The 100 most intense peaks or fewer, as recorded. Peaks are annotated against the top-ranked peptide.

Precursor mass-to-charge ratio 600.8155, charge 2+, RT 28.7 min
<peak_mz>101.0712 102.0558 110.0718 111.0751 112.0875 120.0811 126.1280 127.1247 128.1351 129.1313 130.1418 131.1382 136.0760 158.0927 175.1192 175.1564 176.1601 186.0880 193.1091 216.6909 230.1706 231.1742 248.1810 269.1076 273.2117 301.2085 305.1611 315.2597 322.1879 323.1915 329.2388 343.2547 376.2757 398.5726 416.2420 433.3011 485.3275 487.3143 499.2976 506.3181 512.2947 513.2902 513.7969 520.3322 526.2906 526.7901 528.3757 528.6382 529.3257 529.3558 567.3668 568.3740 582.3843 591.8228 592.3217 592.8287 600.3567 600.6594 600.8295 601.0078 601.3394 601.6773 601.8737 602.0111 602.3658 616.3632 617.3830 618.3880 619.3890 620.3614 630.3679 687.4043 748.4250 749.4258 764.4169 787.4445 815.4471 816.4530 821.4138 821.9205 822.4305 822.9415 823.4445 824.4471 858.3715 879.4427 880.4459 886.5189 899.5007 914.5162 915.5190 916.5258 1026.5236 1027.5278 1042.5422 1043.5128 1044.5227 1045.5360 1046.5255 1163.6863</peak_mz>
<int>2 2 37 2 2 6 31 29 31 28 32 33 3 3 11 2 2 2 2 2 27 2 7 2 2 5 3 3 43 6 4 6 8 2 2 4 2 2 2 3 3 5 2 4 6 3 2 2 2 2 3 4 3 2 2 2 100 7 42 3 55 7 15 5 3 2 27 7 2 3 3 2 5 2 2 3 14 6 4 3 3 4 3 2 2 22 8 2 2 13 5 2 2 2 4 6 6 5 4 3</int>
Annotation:
y_1: 175.1192
y_2: 322.1879
y_7: 858.3715
b_1: 343.2547
b_2: 506.3181
b_3: 620.3614
b_5: 764.4169
b_6: 879.4427
y_1-NH3: 158.0927
y_2-NH3: 305.1611
a_1: 315.2597
Imm-R-NH3: 112.0875
Imm-F: 120.0811
Imm-Y: 136.0760
whole tag: 230.1706
reporter: 126.1280
reporter: 127.1247
reporter: 128.1351
reporter: 129.1313
reporter: 130.1418
reporter: 131.1382
whole tag iso1: 231.1742
y_2 iso1: 323.1915
b_6 iso1: 880.4459
Suggested sequence: [TMT6plex]-LYNSGDFR
Estimated confidence: 99%
Chemical formula: C51[13C]4H82N13[15N]O16; Calculated mass: 1199.6138 Da; Precursor mass error: +2.2 ppm; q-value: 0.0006; Order not fixed by the main ion series: S4-G5

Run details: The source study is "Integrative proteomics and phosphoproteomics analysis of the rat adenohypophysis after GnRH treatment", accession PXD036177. The origin of the sample is Rattus norvegicus. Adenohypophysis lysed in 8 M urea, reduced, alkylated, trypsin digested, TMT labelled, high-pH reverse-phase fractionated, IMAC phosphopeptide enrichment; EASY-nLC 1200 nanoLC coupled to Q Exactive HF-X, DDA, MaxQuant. Conditions of this sample: material: adenohypophysis; multiplexed conditions: negative control and GnRH (gonadorelin) treated. The digesting enzyme was trypsin. Fragmentation was carried out by HCD.